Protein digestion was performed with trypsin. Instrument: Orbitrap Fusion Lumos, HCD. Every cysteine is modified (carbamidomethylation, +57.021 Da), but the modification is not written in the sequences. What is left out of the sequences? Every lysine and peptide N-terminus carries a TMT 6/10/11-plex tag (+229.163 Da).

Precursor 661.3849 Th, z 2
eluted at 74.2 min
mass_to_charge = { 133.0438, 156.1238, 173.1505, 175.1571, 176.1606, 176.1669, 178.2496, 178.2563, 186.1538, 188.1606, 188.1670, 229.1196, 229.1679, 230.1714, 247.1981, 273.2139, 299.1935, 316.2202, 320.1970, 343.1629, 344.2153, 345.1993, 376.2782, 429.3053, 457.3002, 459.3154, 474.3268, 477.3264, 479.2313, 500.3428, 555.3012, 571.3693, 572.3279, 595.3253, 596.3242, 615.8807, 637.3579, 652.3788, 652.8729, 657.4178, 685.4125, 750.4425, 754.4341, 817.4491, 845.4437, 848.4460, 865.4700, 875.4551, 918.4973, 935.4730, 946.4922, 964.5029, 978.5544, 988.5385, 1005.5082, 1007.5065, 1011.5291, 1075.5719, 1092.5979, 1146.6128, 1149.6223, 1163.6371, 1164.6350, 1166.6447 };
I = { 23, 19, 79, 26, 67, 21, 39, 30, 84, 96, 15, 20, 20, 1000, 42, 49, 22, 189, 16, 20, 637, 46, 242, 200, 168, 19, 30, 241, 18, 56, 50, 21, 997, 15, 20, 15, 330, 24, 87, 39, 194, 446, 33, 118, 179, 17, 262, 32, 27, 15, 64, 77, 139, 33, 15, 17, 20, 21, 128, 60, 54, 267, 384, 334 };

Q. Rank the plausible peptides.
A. NIDLCTK
Match confidence: near certain

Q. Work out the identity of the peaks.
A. 133.04 imm. C(cam); 229.12 internal-ID; 230.17 tag ion; 316.22 a1+; 344.22 b1+; 376.28 y1+; 429.31 a2+; 457.30 b2+; 459.32 y2-H2O+; 477.33 y2+; 555.30 b3-NH3+; 572.33 b3+; 637.36 y3+; 652.38 parent-H2O++; 652.87 parent-NH3++; 657.42 a4+; 685.41 b4+; 750.44 y4+; 817.45 a5+; 845.44 b5+; 848.45 y5-NH3+; 865.47 y5+; 918.50 a6+; 946.49 b6+; 978.55 y6+

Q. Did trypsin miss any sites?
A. It has none.

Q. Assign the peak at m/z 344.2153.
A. The annotation at m/z 344.2153 is b1+, which stands for the first residue (N), charge 1+.

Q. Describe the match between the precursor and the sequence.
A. Calculated m/z 661.3811 implies an error of +5.7 ppm.

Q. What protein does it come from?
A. Rubrerythrin (Dhaf_2235, B8FSQ7), residues 6 to 12.